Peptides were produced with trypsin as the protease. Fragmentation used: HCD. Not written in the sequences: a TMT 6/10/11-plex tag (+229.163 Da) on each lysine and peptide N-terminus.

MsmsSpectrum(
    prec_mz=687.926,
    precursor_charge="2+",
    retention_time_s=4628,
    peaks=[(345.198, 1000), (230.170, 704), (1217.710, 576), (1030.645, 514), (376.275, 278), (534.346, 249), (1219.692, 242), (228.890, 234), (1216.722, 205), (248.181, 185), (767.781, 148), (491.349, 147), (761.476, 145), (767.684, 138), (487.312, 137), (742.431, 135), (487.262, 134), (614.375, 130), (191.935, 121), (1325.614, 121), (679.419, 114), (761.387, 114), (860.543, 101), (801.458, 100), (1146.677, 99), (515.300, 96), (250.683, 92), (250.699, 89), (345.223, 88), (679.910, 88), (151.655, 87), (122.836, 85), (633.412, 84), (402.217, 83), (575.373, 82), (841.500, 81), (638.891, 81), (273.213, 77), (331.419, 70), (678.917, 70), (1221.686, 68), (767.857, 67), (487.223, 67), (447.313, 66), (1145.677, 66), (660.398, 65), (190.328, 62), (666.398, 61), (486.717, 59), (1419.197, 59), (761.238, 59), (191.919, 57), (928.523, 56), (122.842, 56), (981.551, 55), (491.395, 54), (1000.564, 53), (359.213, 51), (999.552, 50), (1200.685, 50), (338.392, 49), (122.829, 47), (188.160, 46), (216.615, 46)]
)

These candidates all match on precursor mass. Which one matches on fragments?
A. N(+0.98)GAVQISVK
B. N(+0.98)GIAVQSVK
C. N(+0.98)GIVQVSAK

N(+0.98)GIVQVSAK, candidate C. Matches among the b and y ions: 6 for A, 8 for B and 16 for C.

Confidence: very strong
Peak assignments:
m/z 345.198: b(1)
m/z 230.170: cleaved tag
m/z 1030.645: y(8)
m/z 376.275: y(1)
m/z 534.346: y(3)
m/z 761.476: y(5)
m/z 487.312: y(7)²⁺
m/z 742.431: b(5)
m/z 614.375: b(4)
m/z 679.419: precursor-NH3²⁺
m/z 860.543: y(6)
m/z 515.300: b(3)
m/z 633.412: y(4)
m/z 402.217: b(2)
m/z 841.500: b(6)
m/z 678.917: precursor-H2O²⁺
m/z 447.313: y(2)
m/z 928.523: b(7)
m/z 981.551: b(8)-H2O
m/z 1000.564: b(8) isotope
m/z 999.552: b(8)